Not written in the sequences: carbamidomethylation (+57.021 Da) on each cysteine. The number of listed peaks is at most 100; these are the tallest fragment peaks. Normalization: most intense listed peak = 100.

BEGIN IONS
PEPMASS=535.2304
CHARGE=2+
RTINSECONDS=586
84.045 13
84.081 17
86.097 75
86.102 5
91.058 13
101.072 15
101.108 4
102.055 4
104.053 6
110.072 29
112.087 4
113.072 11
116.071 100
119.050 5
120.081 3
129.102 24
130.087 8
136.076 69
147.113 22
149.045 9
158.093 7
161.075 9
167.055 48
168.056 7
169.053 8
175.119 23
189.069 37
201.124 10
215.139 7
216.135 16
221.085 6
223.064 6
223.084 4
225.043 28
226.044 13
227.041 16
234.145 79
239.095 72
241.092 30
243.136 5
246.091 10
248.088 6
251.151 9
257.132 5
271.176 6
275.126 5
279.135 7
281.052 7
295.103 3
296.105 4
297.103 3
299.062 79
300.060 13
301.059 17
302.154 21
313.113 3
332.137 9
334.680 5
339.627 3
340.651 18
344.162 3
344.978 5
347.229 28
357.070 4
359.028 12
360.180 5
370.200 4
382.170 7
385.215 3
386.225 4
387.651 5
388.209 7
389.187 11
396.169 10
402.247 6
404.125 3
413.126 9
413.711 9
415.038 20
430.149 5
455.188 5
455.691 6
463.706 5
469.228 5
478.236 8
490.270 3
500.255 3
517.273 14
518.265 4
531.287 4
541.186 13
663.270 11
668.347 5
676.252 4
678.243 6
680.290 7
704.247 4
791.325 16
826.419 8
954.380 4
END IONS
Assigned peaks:
- Q-NH3 immonium, 84.045
- L/I immonium, 86.097
- Q immonium, 101.072
- H immonium, 110.072
- y1, 116.071
- Y immonium, 136.076
- b2, 251.151
- y2, 279.135
- b5^2, 332.137
- b3-H2O, 370.200
- b6-NH3^2, 387.651
- b3, 388.209
- b6^2, 396.169
- int CDQ, 404.125
- int HCD, 413.126
- int HCDQ, 541.186
- b5, 663.270
- b6, 791.325
- b7, 954.380
Hits:
1) IHHCDQYP [good]
PTMs: only the fixed ones; Theoretical neutral mass: 1068.4447 Da; Share of listed intensity explained: 29%; Bonds covered: 5 of 7; Neutral mass: 1068.446 Da; Order not fixed by the main ion series: I1-H2, C4-D5

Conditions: Proteins were subjected to digestion with trypsin. Fragmentation method: HCD.